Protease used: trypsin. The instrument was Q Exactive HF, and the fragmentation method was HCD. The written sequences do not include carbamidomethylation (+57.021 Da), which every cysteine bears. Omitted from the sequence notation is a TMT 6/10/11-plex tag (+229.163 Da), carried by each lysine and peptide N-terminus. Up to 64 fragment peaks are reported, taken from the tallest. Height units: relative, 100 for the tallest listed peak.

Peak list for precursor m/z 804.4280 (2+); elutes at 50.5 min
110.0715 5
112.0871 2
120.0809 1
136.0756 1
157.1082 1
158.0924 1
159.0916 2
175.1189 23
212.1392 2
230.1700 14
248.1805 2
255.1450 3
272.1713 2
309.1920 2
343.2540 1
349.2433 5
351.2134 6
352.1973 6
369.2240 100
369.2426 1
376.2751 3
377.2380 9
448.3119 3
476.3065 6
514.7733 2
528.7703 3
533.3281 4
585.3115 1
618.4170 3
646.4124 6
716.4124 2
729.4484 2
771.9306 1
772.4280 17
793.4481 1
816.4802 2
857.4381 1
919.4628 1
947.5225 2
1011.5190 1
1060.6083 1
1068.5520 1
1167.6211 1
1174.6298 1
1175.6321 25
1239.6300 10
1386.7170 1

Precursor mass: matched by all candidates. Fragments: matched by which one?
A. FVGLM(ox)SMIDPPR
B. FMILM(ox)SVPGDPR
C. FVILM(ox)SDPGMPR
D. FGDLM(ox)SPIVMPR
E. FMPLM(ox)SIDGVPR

Chosen: A (FVGLM(ox)SMIDPPR).

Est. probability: 0.95
Interpreted peaks: 369.2240 y3; 1175.6321 b9-CH4SO; 175.1189 y1; 772.4280 precursor-CH4SO++; 230.1700 whole tag; 1239.6300 b9; 377.2380 b1; 351.2134 y3-H2O; 476.3065 b2; 352.1973 y3-NH3; 646.4124 b4; 349.2433 a1; 533.3281 b3; 448.3119 a2; 618.4170 a4; 255.1450 y2-NH3; 272.1713 y2; 729.4484 b5-CH4SO; 816.4802 b6-CH4SO; 112.0871 imm(R-NH3); 947.5225 b7-CH4SO; 120.0809 imm(F); 1068.5520 y10-CH4SO; 1060.6083 b8-CH4SO; 158.0924 y1-NH3; 1167.6211 y11-CH4SO; 157.1082 y1-H2O; 1011.5190 b7; 793.4481 b5